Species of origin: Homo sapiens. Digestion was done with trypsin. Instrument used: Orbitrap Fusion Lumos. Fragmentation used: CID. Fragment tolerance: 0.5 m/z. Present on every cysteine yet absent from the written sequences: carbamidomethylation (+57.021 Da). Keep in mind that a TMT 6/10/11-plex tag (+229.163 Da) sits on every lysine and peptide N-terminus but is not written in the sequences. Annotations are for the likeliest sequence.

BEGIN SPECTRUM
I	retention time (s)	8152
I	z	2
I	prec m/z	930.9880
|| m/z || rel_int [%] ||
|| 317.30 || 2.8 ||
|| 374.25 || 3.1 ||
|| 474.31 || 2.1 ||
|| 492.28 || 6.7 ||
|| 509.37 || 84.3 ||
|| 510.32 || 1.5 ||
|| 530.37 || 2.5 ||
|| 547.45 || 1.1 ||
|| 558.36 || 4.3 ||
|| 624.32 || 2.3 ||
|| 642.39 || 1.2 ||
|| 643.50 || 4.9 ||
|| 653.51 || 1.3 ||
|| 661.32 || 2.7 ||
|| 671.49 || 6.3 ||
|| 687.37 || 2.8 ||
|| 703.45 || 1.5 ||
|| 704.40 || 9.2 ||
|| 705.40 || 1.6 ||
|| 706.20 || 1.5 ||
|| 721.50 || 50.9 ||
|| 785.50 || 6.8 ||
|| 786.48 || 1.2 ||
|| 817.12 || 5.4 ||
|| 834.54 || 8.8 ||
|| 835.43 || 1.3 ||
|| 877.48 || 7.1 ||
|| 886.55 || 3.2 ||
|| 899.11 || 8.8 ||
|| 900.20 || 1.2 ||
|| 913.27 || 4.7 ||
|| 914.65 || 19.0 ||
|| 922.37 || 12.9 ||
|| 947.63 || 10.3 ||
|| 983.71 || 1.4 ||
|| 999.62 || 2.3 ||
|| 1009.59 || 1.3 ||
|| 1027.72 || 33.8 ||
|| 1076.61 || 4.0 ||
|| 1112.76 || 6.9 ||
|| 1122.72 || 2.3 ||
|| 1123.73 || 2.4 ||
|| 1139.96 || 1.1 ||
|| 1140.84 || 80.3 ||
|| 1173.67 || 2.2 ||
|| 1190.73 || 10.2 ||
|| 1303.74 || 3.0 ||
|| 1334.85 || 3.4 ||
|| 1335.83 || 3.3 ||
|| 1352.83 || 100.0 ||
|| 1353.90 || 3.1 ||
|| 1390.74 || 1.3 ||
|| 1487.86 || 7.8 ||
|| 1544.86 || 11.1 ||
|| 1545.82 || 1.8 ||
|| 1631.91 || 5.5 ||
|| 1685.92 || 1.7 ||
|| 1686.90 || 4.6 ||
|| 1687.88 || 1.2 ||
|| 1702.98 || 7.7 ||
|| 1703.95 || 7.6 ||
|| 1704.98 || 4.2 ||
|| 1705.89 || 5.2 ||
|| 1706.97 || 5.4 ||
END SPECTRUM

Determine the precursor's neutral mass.
The m/z less the proton mass (1.00728), all multiplied by 2, is 1859.961 Da.

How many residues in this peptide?
15 residues.

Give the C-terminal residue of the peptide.
Arginine [R].

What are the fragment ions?
y4 (509.37), y5 (624.32), y6 (721.50), y7 (834.54), y8 (947.63), y8(2+) (474.31), y9 (1076.61), y10 (1190.73), y11 (1303.74), y13 (1487.86), y14 (1544.86), b1 (317.30), b2 (374.25), b4 (558.36), b5 (671.49), b6 (785.50), b7 (914.65), b8 (1027.72), b9 (1140.84), b11 (1352.83), b14 (1686.90), y4-17 (492.28), y6-18 (703.45), y6-17 (704.40), y10-17 (1173.67), b5-18 (653.51), b9-18 (1122.72), b9-17 (1123.73), b11-18 (1334.85), a5 (643.50), a7 (886.55), a8 (999.62), a9 (1112.76), p-18(2+) (922.37), y4 13C (510.32), y6-17 13C (705.40), b6 13C (786.48), y7 13C (835.43), b11 13C (1353.90), y14 13C (1545.82), b14 13C (1687.88)

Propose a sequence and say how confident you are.
  SGPSLNELIPDGYNR 0.99

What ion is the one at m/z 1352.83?
m/z 1352.83 = b11; the first 11 residues (SGPSLNELIPD), charge 1+.